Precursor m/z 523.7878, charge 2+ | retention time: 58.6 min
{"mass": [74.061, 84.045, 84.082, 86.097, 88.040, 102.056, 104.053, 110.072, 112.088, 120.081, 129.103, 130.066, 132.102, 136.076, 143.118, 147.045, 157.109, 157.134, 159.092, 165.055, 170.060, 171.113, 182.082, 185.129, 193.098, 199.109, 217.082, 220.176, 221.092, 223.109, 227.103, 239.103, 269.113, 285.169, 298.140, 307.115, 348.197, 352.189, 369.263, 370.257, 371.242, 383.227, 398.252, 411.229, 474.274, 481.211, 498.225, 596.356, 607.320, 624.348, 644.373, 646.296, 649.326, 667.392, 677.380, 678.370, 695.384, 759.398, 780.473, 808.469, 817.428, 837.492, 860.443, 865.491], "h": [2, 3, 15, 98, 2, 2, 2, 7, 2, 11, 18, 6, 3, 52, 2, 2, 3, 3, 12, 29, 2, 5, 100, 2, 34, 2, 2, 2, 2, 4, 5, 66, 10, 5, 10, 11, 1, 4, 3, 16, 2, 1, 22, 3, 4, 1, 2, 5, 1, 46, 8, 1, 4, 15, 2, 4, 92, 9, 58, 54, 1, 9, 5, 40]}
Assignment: RQIPEALGY (99%)
PTMs: none
Molecular formula: C47H75N13O14
Calculated mass: 1045.5556 Da
Error: +5.2 ppm
Cleavages seen: 6 of 8
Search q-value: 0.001
Measured neutral mass: 1045.561 Da
Fragment annotation: Imm-E-H2O at 84.045 | Imm-L/I at 86.097 | Imm-E at 102.056 | Imm-R-NH3 at 112.088 | Imm-Y at 136.076 | LG-CO internal at 143.118 | AL-CO internal at 157.134 | LG internal at 171.113 | y_1 at 182.082 | AL internal at 185.129 | PE-CO internal at 199.109 | y_2-H2O at 221.092 | PE internal at 227.103 | y_2 at 239.103 | b_2 at 285.169 | PEA internal at 298.140 | b_6(2+) at 348.197 | y_3 at 352.189 | a_3 at 370.257 | b_3 at 398.252 | a_5 at 596.356 | b_5-NH3 at 607.320 | b_5 at 624.348 | y_6 at 649.326 | a_6 at 667.392 | b_6-H2O at 677.380 | b_6 at 695.384 | a_7 at 780.473 | b_7 at 808.469 | a_8 at 837.492 | b_8 at 865.491

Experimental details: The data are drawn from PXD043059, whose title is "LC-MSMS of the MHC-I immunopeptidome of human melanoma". Sample species: Homo sapiens. The sample: extract: MHC class I immunoprecipitated peptides. Digestion: none; peptides measured without protease treatment. MS used: orbitrap.